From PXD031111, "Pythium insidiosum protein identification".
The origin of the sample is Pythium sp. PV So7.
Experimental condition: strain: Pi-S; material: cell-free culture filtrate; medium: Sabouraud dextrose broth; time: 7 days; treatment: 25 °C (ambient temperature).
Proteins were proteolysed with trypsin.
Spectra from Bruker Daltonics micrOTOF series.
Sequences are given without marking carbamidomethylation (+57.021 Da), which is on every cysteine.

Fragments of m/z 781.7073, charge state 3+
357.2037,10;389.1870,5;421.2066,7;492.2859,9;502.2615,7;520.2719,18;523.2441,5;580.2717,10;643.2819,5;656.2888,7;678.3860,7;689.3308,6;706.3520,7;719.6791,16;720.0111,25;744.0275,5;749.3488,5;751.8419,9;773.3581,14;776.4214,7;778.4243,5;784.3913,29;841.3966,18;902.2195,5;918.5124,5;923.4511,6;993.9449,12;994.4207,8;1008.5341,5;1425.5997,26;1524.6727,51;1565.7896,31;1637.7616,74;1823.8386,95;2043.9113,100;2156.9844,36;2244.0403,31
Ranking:
1) VSIGYWIVNDEDDSKSSDVSK (high, 90%)
Formula: C101H155N25O39 | Intensity explained: 67% | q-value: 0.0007 | Residues whose order the peaks leave open: D10-K21
Ion assignments:
421.2066 → int. SIGY
492.2859 → a5
502.2615 → b5-H2O
520.2719 → b5
656.2888 → y12++
706.3520 → b6
918.5124 → b8
993.9449 → y17++
1425.5997 → y13
1524.6727 → y14
1637.7616 → y15
1823.8386 → y16
2043.9113 → y18
2156.9844 → y19
2244.0403 → y20